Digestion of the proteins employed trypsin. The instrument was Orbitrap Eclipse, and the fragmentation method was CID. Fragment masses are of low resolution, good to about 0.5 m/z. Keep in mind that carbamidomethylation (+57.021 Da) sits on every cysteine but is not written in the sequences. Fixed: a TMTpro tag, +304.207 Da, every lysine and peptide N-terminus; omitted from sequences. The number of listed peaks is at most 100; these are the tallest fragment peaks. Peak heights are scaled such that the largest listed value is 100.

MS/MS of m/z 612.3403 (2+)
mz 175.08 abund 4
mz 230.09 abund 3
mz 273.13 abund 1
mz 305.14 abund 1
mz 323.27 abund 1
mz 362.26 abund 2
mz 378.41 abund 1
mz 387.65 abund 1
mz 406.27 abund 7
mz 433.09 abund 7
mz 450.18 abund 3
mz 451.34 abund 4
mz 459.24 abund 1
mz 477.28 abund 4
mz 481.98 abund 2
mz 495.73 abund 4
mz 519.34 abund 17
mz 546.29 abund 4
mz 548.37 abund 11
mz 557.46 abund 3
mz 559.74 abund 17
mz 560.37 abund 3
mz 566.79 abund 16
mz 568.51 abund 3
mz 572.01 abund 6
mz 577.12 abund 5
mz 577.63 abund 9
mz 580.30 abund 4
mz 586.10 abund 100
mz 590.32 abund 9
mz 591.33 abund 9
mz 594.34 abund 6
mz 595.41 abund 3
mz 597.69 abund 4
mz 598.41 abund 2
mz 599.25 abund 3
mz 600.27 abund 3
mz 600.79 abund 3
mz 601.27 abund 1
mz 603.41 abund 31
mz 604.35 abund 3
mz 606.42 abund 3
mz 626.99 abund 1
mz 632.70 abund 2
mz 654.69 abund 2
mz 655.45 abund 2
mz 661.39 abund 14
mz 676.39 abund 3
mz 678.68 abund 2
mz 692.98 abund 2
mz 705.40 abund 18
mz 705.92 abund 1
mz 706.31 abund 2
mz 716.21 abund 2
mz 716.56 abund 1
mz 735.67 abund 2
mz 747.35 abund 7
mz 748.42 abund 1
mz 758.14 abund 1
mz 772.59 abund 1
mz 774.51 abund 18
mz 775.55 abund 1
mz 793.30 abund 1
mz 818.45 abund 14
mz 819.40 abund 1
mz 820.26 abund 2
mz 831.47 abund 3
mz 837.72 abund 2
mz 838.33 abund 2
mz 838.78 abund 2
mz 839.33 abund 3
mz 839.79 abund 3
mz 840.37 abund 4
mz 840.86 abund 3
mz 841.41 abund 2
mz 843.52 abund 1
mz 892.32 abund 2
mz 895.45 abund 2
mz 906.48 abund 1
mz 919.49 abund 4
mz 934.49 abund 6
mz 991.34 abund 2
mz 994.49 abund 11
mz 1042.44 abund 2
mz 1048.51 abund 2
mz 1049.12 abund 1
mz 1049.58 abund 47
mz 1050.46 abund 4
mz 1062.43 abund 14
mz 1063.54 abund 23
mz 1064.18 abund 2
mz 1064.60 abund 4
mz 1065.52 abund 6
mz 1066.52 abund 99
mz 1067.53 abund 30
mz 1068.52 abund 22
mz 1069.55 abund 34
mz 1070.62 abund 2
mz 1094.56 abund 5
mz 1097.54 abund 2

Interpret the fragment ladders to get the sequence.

The precursor, m/z 612.3403 with charge state 2+, has neutral mass 1222.666 Da.

y series, C-terminal end first, starting from the mass of water plus a proton (19.018):
y1 175.08: +156.06 = R
y3 450.18: +275.10 = a gap consistent with C(+57.02) + D, or F + Q, or M(+15.99) + Q
y5 676.39: +226.21 = a gap consistent with E + P, or L/I + L/I
y6 747.35: +70.96 = A
y7 818.45: +71.10 = A
The whole peptide (MH+) lies 405.22 above the last y ion, matching T with the terminal +304.21

For the b series, read from the N-terminus and start from a proton (1.007):
b1 406.27: +405.26 = T with the terminal +304.21
b2 477.28: +71.01 = A
b3 548.37: +71.09 = A
b4 661.39: +113.02 = L/I
b5 774.51: +113.12 = L/I
b6 934.49: +159.98 = C(+57.02)
b7 1049.58: +115.09 = D
Step from the last b ion to MH+ less water: 156.08 = R

Sequence matched: TAALLCDR (theoretical mass 1222.666 Da). These steps cannot tell L from I.

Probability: 0.99
Annotation:
mz,ion
1049.58,b7
603.41,prec-H2O^2+
774.51,b5
818.45,y7
661.39,b4
548.37,b3
747.35,y6
406.27,b1
433.09,y3-NH3
934.49,b6
175.08,y1
477.28,b2
546.29,y4-NH3
1050.46,b7 isotope
450.18,y3
676.39,y5
748.42,y6 isotope
819.40,y7 isotope
775.55,b5 isotope